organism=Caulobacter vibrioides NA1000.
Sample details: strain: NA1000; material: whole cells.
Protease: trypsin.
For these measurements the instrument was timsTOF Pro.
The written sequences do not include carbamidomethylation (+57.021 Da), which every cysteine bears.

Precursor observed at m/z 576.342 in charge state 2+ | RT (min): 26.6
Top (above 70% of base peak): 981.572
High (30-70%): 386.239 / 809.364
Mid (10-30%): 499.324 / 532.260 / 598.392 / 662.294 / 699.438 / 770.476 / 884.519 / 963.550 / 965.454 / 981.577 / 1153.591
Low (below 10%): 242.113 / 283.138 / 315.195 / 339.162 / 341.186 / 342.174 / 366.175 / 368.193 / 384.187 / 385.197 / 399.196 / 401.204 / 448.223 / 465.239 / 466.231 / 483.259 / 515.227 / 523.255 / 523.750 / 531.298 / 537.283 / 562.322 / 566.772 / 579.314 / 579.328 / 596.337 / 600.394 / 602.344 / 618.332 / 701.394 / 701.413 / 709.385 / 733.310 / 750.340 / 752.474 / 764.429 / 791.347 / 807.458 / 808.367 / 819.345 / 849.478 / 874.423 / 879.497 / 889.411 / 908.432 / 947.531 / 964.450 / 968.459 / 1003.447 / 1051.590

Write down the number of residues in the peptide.
Peptide length = 12 residues.

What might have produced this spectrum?
VAPNATVIPAAK (0.99)

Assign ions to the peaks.
386.239 -> y4, 499.324 -> y5, 598.392 -> y6, 699.438 -> y7, 770.476 -> y8, 884.519 -> y9, 981.572 -> y10, 283.138 -> int(APN), 384.187 -> int(PNAT), 483.259 -> int(PNATV), 596.337 -> int(PNATVI)
Another precursor seems to contribute: SPGVFFDHDK (2+, m/z 574.77): 242.113 -> b3, 399.196 -> y3, 750.340 -> b7, 808.367 -> y6, 964.450 -> y8